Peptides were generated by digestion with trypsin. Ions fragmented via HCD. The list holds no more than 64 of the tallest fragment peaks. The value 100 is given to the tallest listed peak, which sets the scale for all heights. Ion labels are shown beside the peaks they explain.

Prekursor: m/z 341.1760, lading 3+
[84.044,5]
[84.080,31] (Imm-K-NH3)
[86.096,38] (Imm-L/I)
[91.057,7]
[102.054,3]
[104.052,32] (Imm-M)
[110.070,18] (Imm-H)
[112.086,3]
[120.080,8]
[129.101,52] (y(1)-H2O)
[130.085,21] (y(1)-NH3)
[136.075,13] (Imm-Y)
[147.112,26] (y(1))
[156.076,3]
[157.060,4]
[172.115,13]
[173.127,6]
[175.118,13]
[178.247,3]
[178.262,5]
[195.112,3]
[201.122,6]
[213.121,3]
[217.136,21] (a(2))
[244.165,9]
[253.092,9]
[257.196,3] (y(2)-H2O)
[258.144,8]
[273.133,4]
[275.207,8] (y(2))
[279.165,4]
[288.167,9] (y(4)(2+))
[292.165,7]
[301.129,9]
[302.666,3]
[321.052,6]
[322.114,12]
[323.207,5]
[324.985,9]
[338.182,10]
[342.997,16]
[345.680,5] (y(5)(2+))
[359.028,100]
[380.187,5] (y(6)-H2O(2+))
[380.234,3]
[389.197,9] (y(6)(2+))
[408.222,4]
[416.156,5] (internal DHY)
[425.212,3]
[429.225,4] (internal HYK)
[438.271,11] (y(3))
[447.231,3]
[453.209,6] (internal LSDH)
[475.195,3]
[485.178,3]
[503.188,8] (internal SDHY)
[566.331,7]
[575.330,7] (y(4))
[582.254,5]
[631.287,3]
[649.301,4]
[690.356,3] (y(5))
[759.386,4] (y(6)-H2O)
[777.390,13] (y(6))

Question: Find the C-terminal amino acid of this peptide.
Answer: The residue is lysine (K).

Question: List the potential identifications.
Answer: MLSDHYKK (confidence 99%)

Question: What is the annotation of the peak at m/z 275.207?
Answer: Ion y(2) is the peak at m/z 275.207: the last 2 residues (KK), charge 1+.

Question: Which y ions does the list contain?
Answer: y1, y2, y3, y4, y5 and y6.